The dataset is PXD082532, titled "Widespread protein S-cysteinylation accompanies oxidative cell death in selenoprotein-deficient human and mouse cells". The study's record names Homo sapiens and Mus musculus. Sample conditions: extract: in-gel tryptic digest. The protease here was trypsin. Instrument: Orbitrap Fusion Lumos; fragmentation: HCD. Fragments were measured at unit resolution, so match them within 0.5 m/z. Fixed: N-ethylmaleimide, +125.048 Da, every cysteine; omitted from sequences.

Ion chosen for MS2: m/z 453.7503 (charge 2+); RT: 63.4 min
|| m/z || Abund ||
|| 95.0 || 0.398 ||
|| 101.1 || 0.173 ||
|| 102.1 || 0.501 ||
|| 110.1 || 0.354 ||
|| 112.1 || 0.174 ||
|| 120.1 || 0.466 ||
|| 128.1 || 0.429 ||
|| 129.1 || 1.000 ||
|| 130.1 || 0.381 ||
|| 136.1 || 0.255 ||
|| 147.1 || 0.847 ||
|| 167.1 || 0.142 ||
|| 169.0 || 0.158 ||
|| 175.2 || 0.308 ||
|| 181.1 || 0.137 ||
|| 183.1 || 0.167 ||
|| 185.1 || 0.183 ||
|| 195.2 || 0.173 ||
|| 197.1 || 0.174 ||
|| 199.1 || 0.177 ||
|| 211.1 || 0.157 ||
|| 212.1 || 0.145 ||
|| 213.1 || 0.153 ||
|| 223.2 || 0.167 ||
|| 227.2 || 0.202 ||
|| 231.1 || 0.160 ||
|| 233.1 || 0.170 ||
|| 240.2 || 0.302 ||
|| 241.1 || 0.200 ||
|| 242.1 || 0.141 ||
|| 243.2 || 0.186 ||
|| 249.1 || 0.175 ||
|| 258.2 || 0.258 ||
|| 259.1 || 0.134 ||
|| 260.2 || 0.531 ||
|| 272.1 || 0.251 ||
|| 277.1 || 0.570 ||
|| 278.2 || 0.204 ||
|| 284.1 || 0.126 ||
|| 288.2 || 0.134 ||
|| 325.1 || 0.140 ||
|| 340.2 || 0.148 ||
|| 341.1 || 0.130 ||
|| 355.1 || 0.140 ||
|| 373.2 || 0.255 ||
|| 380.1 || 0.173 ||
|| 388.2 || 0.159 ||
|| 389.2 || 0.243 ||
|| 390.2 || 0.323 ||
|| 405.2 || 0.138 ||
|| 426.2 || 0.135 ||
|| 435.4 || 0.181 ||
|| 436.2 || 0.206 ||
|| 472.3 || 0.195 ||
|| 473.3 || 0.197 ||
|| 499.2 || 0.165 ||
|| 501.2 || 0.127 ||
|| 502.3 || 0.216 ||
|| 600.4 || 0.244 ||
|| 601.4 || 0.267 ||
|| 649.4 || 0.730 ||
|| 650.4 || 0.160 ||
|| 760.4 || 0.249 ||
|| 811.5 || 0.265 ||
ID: (ac)-SQFEILK [0.40]; alternatively (ac)-SQFELLK [0.40]; alternatively none of these [0.20]
Observed mass: 905.486 Da
Ion assignments (best match): a_1 at 102.1, imm(F) at 120.1, y_1-H2O at 129.1, y_1 at 147.1, b_2-H2O at 240.2, b_2 at 258.2, y_2 at 260.2, y_3 at 373.2, b_3-NH3 at 388.2, y_6^2+ at 389.2, b_3 at 405.2, y_4 at 502.3, y_5 at 649.4, y_5 M+1 at 650.4, b_6 at 760.4